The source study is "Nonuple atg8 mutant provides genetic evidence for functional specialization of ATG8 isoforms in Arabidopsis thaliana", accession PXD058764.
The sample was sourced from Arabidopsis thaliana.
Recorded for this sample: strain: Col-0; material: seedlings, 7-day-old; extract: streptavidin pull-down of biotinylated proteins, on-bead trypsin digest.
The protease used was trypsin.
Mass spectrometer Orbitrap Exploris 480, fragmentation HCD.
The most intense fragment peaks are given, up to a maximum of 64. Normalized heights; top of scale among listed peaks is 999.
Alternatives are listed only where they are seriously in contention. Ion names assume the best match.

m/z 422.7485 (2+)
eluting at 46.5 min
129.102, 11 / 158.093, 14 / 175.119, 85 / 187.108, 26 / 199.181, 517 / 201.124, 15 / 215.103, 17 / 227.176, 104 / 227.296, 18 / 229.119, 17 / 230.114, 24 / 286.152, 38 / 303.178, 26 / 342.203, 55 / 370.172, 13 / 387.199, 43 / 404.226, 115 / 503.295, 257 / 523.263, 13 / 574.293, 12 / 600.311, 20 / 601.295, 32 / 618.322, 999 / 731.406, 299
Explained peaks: y1 +R (175.119), y2 +Q (303.178), y3 +T (404.226), y4 +V (503.295), y5 +D (618.322), y6 +L (731.406), b2 +LL (227.176), b3 +D (342.203), y1-NH3 (158.093), y2-NH3 (286.152), y3-NH3 (387.199), y5-H2O (600.311), y5-NH3 (601.295), a2 (199.181), int. DV-CO (187.108), int. VT (201.124), int. DV (215.103), int. LD (229.119), int. TQ (230.114)
Assignment: LLDVTQR (prob. 0.99)
Elemental formula: C36H65N11O12 | Monoisotopic mass: 843.4814 Da | Explained intensity: 98% | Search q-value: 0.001 | Precursor neutral mass: 843.482 Da | Order not fixed by the main ion series: none